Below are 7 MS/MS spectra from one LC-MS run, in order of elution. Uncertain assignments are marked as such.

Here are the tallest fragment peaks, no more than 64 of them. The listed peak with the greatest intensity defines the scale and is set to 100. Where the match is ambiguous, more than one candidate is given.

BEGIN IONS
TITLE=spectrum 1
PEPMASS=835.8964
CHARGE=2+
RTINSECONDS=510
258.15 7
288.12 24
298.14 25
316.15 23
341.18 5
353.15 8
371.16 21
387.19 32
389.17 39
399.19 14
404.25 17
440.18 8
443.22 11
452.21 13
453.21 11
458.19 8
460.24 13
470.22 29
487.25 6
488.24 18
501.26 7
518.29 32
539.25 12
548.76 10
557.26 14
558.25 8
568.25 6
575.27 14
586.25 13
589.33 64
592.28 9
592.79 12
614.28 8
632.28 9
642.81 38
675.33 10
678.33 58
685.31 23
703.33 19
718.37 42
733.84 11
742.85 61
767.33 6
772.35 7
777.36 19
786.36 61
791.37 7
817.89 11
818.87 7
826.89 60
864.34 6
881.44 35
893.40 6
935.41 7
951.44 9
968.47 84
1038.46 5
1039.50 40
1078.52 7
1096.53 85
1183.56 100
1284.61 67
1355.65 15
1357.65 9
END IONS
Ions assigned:
- y11+, 1183.56
- y10+, 1096.53
- precursor-H2O++, 826.89
- y13++, 678.33
- y9+, 1039.50
- b5-H2O+, 470.22
- b3-H2O+, 298.14
- b3+, 316.15
- b5+, 488.24
- y13+, 1355.65
- b6-H2O+, 557.26
- b4-H2O+, 399.19
- b6+, 575.27
- a5+, 460.24
- y10++, 548.76
- b7+, 632.28
- y11++, 592.28
- b7-H2O+, 614.28
- y10-H2O+, 1078.52
- y5-H2O+, 487.25
Peptide: SEVTASGNC[Carbamidomethyl]FIATGSR[Methyl]
Est. probability: 35%
Observed mass: 1669.778 Da

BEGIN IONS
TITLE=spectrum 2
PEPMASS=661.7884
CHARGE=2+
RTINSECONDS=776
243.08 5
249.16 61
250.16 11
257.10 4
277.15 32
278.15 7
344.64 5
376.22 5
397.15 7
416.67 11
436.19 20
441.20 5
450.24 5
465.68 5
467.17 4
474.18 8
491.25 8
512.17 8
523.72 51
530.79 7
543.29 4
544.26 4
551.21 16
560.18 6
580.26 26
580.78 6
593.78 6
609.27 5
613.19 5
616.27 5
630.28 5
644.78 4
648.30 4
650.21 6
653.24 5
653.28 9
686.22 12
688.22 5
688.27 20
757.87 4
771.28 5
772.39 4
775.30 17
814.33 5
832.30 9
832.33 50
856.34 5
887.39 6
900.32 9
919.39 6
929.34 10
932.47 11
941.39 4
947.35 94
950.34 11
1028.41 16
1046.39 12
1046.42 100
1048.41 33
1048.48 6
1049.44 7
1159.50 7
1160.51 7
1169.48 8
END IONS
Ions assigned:
- y9+, 1046.42
- y8+, 947.35
- a2+, 249.16
- y9++, 523.72
- y7+, 832.33
- b2+, 277.15
- y10++, 580.26
- y5+, 688.27
- y3+, 436.19
- y6+, 775.30
- y9-H2O+, 1028.41
- y4+, 551.21
- y7++, 416.67
- y8-H2O+, 929.34
- precursor-NH3++, 653.28
- y8++, 474.18
- b4+, 491.25
- int N[Deamidated]GSH, 397.15
- y10+ isotope, 1160.51
- y10+, 1159.50
- b8+, 887.39
- b3+, 376.22
- y5++, 344.64
Peptide: YIVN[Deamidated]GSHDC[Carbamidomethyl]EK
Est. probability: 99%
Error: +1.0 ppm; Backbone bonds with an ion: 8 of 10; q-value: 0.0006; Observed mass: 1321.562 Da

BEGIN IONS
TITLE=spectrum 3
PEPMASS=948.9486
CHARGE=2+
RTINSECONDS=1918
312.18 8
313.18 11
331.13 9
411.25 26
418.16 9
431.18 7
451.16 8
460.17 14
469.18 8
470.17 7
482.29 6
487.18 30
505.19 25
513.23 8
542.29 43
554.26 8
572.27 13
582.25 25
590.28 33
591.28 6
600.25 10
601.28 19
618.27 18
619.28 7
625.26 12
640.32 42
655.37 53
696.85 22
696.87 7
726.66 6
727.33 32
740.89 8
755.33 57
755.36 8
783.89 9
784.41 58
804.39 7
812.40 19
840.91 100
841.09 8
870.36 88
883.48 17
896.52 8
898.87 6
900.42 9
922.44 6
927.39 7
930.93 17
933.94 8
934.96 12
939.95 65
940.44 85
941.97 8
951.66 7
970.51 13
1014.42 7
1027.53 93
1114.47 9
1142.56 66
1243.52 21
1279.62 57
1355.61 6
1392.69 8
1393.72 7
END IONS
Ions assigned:
- y16++, 840.91
- y9+, 1027.53
- b9+, 870.36
- precursor-NH3++, 940.44
- y10+, 1142.56
- precursor-H2O++, 939.95
- y6+, 784.41
- b8+, 755.33
- y11+, 1279.62
- y5+, 655.37
- y4+, 542.29
- y11++, 640.32
- a7+, 590.28
- a8+, 727.33
- b6-H2O+, 487.18
- y3+, 411.25
- b6+, 505.19
- y12++, 696.85
- y15++, 812.40
- b7+, 618.27
- y7+, 883.48
- y8+, 970.51
- b7-H2O+, 600.25
- y14++, 783.89
- b5+, 418.16
- b4+, 331.13
- y2+, 312.18
- y12+, 1392.69
- b10+, 927.39
- b11+, 1014.42
- b14+, 1355.61
Peptide: SEGGSSIHDGSVELMVHR
Est. probability: 75%
Observed mass: 1895.883 Da

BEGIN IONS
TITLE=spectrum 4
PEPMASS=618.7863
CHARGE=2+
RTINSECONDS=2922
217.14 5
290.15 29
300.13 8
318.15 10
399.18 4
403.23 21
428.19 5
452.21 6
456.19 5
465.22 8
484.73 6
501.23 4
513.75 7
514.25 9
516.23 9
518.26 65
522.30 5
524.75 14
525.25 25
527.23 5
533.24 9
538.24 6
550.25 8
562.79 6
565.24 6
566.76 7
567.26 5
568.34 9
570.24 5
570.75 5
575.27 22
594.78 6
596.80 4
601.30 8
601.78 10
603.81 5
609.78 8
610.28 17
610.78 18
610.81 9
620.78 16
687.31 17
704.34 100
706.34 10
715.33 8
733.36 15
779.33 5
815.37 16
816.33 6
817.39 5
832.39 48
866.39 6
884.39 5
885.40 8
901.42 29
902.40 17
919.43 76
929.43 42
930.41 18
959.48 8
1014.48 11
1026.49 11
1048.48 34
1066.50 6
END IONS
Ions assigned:
- y5+, 704.34
- y7+, 919.43
- y4+, 518.26
- y6+, 832.39
- y2+, 290.15
- y7-H2O+, 901.42
- y9++, 575.27
- y3+, 403.23
- precursor-NH3++ isotope, 610.78
- precursor-NH3++, 610.28
- y5-NH3+, 687.31
- y7-NH3+, 902.40
- y6-NH3+, 815.37
- y8-H2O++, 524.75
- b3+, 318.15
- b5+, 533.24
- b3-H2O+, 300.13
- precursor-H2O++, 609.78
- y9-NH3++, 566.76
- y8+, 1066.50
- b7-H2O+, 816.33
- y4-NH3+, 501.23
Peptide: ST[Dehydrated]FSQWDLDR
Est. probability: 60%
Competing matches: S[Dehydrated]TFSQWDLDR, 20%; STFS[Dehydrated]QWDLDR, 5%
Observed mass: 1235.558 Da

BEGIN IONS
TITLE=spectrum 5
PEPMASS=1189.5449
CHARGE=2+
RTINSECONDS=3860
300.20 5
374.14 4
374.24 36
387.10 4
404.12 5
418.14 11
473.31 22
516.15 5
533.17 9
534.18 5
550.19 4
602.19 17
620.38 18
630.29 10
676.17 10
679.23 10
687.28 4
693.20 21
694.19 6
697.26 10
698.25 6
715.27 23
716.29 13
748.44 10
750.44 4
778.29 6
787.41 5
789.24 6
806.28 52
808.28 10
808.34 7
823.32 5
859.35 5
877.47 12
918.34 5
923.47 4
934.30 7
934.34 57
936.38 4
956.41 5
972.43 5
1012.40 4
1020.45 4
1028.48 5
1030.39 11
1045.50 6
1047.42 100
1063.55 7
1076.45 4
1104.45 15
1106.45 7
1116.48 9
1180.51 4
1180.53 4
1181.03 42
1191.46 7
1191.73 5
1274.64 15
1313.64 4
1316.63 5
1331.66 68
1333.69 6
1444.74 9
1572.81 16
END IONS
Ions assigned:
- b8+, 1047.42
- y12+, 1331.66
- b7+, 934.34
- b6+, 806.28
- precursor-NH3++, 1181.03
- y3+, 374.24
- y4+, 473.31
- y5+, 620.38
- y14+, 1572.81
- y11+, 1274.64
- b9+, 1104.45
- y7+, 877.47
- b8-NH3+, 1030.39
- b3+, 418.14
- y6+, 748.44
- y13+, 1444.74
- b4+, 533.17
- y9+, 1063.55
- a6+, 778.29
- b4-NH3+, 516.15
- y12-H2O+, 1313.64
- a9+, 1076.45
- precursor-H2O++, 1180.53
- y16++, 923.47
Peptide: C[Carbamidomethyl]EQDC[Propionamide]VQIGPNGEEQFVNIK
Est. probability: 75%
Observed mass: 2377.075 Da

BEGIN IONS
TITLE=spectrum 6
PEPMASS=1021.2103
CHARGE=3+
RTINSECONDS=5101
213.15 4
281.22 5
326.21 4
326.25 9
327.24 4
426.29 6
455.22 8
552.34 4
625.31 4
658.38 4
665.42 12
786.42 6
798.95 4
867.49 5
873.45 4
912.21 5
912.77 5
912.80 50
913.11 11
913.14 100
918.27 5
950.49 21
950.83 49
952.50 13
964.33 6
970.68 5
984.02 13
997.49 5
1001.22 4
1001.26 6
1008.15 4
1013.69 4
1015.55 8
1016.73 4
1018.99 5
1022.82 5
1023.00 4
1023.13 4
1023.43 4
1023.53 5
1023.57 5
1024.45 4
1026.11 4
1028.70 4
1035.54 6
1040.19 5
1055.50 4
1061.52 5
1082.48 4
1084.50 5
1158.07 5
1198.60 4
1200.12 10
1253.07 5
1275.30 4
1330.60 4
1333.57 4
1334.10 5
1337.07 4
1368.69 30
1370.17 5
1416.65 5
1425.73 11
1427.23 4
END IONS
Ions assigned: nothing assigned
Peptide: not identified
Observed mass: 3060.609 Da

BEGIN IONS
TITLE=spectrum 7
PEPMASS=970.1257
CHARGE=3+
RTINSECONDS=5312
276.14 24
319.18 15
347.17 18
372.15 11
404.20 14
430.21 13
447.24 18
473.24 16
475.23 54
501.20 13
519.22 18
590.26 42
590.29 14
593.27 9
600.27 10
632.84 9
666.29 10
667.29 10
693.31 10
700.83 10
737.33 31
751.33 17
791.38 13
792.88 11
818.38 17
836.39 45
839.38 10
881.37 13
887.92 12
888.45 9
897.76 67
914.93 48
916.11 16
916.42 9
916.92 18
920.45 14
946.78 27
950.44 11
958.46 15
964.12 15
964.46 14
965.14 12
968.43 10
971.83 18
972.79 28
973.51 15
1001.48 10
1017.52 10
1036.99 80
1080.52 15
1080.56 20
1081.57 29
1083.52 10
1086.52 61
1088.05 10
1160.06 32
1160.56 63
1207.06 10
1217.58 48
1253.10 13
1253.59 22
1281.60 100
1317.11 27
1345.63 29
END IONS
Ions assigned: nothing assigned
Peptide: unidentified
Observed mass: 2907.355 Da

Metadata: This sample is of Adineta vaga origin. Sample conditions: material: whole animal soluble protein extract. Digested with trypsin. Source instrument: timsTOF Pro.